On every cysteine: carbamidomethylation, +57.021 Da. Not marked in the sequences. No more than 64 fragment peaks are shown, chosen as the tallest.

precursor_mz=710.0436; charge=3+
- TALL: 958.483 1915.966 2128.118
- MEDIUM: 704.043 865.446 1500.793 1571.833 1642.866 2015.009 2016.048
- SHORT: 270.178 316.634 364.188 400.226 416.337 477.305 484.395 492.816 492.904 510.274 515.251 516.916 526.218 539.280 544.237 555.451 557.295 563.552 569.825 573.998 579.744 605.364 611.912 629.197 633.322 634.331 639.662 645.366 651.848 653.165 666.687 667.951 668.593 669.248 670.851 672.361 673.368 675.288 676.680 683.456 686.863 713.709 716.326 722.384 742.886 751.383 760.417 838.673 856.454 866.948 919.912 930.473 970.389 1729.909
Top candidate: IVGESAAGAAYPRPVASGEAVR, near certain, 99%
Mods: none
Calculated mass: 2127.1073 Da
Backbone bonds with an ion: 11 of 21
Stretches of unproven order: A10-Y11, P12-P14, V15-R22
Assigned peaks: 569.83 [y11²⁺], 686.86 [y13²⁺], 722.38 [y14²⁺], 1500.79 [y15], 1571.83 [y16], 1642.87 [y17], 1729.91 [y18], 865.45 [y18²⁺], 1915.97 [y20], 958.48 [y20²⁺], 2015.01 [y21], 270.18 [b3], 557.30 [b6], 670.85 [b14²⁺], 856.45 [y18-H2O²⁺], 539.28 [b6-H2O], 704.04 [prec-H2O³⁺], 2128.12 [prec]

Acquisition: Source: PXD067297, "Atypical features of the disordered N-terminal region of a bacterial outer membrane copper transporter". Sampled organism(s): Caulobacter vibrioides NA1000. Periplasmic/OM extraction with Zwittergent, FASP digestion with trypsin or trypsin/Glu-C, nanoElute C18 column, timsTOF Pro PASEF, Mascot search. Protein cleavage by trypsin. What were the spectra measured on? timsTOF Pro.